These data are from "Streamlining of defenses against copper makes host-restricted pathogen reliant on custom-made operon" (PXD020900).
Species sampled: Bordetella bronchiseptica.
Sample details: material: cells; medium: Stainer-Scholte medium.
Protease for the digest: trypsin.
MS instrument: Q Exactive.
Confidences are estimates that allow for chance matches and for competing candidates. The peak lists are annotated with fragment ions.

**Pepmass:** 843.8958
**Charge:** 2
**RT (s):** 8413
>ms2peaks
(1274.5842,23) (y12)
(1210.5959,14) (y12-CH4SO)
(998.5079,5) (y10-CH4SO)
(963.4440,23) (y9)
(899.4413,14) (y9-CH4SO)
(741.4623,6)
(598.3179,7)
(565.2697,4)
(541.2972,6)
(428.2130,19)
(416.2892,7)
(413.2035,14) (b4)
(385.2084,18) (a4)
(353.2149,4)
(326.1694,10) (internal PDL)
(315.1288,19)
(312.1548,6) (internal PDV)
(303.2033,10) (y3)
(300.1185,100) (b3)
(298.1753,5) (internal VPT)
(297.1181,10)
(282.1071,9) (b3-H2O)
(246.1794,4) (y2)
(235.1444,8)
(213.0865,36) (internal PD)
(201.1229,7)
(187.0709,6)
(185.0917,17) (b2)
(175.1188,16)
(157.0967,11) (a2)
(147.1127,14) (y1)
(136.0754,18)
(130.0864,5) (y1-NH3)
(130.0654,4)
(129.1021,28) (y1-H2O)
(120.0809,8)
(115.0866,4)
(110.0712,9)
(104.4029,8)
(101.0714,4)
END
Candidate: SPDLPDVPTM(ox)DEAGVK - 90%
Modifications: oxidation on M10
Calculated monoisotopic mass: 1685.7818 Da
Explained intensity: 68%
Backbone bonds with an ion: 7 of 15
From protein: Tripartite tricarboxylate transporter family receptor (L490_0923, A0ABR4RGP8)
Position in protein: 235-250
Taxon: Bordetella bronchiseptica
Precursor neutral mass: 1685.777 Da
Stretches of unproven order: S1-P2, P5-V7, P8-A13